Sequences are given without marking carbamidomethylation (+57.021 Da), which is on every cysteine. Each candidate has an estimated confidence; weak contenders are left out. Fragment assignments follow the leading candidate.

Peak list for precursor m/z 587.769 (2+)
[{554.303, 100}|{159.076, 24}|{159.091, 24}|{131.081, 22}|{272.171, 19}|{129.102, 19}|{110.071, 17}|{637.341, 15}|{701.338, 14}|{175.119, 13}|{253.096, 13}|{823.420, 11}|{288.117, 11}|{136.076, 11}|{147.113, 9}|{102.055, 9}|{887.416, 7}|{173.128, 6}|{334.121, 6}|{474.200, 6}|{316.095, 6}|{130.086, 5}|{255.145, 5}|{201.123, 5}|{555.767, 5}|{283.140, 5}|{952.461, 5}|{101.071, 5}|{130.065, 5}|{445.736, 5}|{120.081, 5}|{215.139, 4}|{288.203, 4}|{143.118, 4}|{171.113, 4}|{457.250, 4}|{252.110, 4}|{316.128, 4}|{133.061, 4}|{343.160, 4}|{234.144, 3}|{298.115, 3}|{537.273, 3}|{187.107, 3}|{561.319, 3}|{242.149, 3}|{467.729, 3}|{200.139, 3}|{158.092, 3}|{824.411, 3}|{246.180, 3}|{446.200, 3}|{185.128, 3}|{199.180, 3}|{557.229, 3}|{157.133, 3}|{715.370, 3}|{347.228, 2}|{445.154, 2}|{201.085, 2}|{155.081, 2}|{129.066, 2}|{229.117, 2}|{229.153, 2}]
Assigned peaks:
y1	175.119
y2	272.171
y4	457.250
y5	554.303
y6	701.338
y7	887.416
b2	159.076
b3	288.117
b4	474.200
y1-NH3	158.092
y2-NH3	255.145
y5-NH3	537.273
y6-CH4SO	637.341
y7-CH4SO	823.420
y8-CH4SO	952.461
b5-CH4SO	557.229
a2	131.081
a4	446.200
precursor-CH4SO 2+	555.767
int PG	155.081
int AE	201.085
int PGQ	283.140
int EW-H2O	298.115
int EW	316.128
int WM[Oxidation]	334.121
immonium Q	101.071
immonium E	102.055
immonium W	159.091
y7-CH4SO isotope	824.411
Hits: {"SAEWM[Oxidation]PGQPR": "99%"}
PTMs: oxidation on M5; Molecular formula: C50H75N15O16S; Theoretical neutral mass: 1173.5237 Da; Explained intensity: 66%; Bonds covered: 7 of 9; Stretches of unproven order: S1-A2, G7-Q8

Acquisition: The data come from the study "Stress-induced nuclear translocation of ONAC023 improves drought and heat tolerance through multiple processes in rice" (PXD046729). The sample under study is from Oryza sativa. Sample details: strain: Zhonghua 11 (japonica); material: seedlings; extract: anti-FLAG immunoprecipitation, in-gel trypsin digest. What were the spectra measured on? LTQ Orbitrap Velos.